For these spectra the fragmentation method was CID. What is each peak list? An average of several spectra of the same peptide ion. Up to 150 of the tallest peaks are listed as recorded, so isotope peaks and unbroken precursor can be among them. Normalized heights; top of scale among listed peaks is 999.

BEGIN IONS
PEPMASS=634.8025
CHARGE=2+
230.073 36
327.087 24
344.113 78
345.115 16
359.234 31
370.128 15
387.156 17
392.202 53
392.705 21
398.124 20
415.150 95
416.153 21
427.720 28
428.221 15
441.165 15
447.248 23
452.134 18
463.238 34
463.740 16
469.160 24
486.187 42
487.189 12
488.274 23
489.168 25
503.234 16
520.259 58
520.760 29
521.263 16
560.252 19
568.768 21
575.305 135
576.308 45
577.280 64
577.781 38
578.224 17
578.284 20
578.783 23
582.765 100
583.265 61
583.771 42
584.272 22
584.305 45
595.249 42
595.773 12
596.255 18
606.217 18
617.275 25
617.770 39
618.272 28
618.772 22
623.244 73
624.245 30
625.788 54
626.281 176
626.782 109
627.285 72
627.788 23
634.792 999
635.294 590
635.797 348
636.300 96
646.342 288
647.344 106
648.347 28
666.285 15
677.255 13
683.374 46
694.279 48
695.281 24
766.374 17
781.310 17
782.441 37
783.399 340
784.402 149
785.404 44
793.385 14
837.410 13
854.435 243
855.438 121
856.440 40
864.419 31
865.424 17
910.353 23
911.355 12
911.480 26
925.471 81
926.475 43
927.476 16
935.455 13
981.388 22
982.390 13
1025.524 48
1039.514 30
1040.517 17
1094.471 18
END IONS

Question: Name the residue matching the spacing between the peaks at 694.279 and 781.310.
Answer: Subtraction gives 87.031, which matches the residue mass of serine (S) (87.032).

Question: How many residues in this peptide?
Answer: Length: 12 residues.

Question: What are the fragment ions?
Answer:
359.234	y3
488.274	y4
575.305	y5
646.342	y6
783.399	y7
392.202	y7 2+
854.435	y8
427.720	y8 2+
925.471	y9
463.238	y9 2+
1039.514	y10
520.259	y10 2+
577.280	y11 2+
230.073	b2
344.113	b3
415.150	b4
486.187	b5
623.244	b6
694.279	b7
781.310	b8
910.353	b9
981.388	b10
1094.471	b11
766.374	y7-NH3
837.410	y8-NH3
568.768	y11-NH3 2+
327.087	b3-NH3
398.124	b4-NH3
469.160	b5-NH3
606.217	b6-NH3
677.255	b7-NH3
387.156	a4
595.249	a6
666.285	a7
625.788	precursor-H2O 2+
626.281	precursor-NH3 2+
634.792	precursor 2+
345.115	b3 M+1
392.705	y7 2+ M+1
416.153	b4 M+1
428.221	y8 2+ M+1
463.740	y9 2+ M+1
487.189	b5 M+1
520.760	y10 2+ M+1
521.263	y10 2+ M+2
576.308	y5 M+1
577.781	y11 2+ M+1
578.284	y11 2+ M+2
578.783	y11 2+ M+3
596.255	a6 M+1
624.245	b6 M+1
626.782	precursor-NH3 2+ M+1
627.285	precursor-NH3 2+ M+2
627.788	precursor-NH3 2+ M+3
635.294	precursor 2+ M+1
635.797	precursor 2+ M+2
636.300	precursor 2+ M+3
647.344	y6 M+1
648.347	y6 M+2
695.281	b7 M+1
784.402	y7 M+1
785.404	y7 M+2
855.438	y8 M+1
856.440	y8 M+2
911.355	b9 M+1
926.475	y9 M+1
927.476	y9 M+2
982.390	b10 M+1
1040.517	y10 M+1

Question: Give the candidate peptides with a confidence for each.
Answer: {"DNNAAHASEALR": "almost certain"}

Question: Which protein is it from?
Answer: Large ribosomal subunit protein uL16 (RPL10, P45633), residues 142 to 153.

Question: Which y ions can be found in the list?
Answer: y3, y4, y5, y6, y7, y8, y9, y10 and y11.

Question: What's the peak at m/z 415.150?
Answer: m/z 415.150 corresponds to b4, i.e. the first 4 residues (DNNA), charge 1+.